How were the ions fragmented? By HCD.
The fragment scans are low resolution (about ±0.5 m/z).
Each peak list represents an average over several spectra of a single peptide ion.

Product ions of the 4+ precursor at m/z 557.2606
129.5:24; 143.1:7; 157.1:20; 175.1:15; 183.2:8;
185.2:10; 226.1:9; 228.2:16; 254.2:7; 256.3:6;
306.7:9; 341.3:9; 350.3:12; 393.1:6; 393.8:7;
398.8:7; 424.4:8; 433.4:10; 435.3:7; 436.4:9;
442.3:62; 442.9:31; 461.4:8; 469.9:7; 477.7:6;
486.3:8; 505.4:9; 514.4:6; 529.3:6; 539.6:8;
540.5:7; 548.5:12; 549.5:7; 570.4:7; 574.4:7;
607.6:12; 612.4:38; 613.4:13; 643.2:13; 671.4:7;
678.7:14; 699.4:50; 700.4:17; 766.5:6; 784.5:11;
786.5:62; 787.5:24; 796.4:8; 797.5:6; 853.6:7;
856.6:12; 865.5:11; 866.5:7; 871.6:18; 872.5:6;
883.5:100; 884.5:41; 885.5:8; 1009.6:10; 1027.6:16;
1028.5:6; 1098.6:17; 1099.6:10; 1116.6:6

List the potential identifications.
AGVADM(ox)VHTLSSSAPSSGGGHER
Confidence: 99%

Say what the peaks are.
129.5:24 ?; 143.1:7 ?; 157.1:20 y1-H2O; 175.1:15 y1; 183.2:8 ?;
185.2:10 ?; 226.1:9 ?; 228.2:16 b3; 254.2:7 ?; 256.3:6 ?;
306.7:9 y6²⁺; 341.3:9 ?; 350.3:12 y7²⁺; 393.1:6 ?; 393.8:7 y8²⁺;
398.8:7 ?; 424.4:8 ?; 433.4:10 ?; 435.3:7 ?; 436.4:9 ?;
442.3:62 y9²⁺; 442.9:31 ?; 461.4:8 ?; 469.9:7 ?; 477.7:6 ?;
486.3:8 ?; 505.4:9 ?; 514.4:6 ?; 529.3:6 ?; 539.6:8 ?;
540.5:7 ?; 548.5:12 ?; 549.5:7 ?; 570.4:7 ?; 574.4:7 ?;
607.6:12 ?; 612.4:38 y6; 613.4:13 y6 13C; 643.2:13 ?; 671.4:7 ?;
678.7:14 ?; 699.4:50 y7; 700.4:17 y7 13C; 766.5:6 ?; 784.5:11 ?;
786.5:62 y8; 787.5:24 y8 13C; 796.4:8 ?; 797.5:6 ?; 853.6:7 ?;
856.6:12 ?; 865.5:11 ?; 866.5:7 ?; 871.6:18 ?; 872.5:6 ?;
883.5:100 y9; 884.5:41 y9 13C; 885.5:8 ?; 1009.6:10 ?; 1027.6:16 ?;
1028.5:6 ?; 1098.6:17 b11; 1099.6:10 b11 13C; 1116.6:6 ?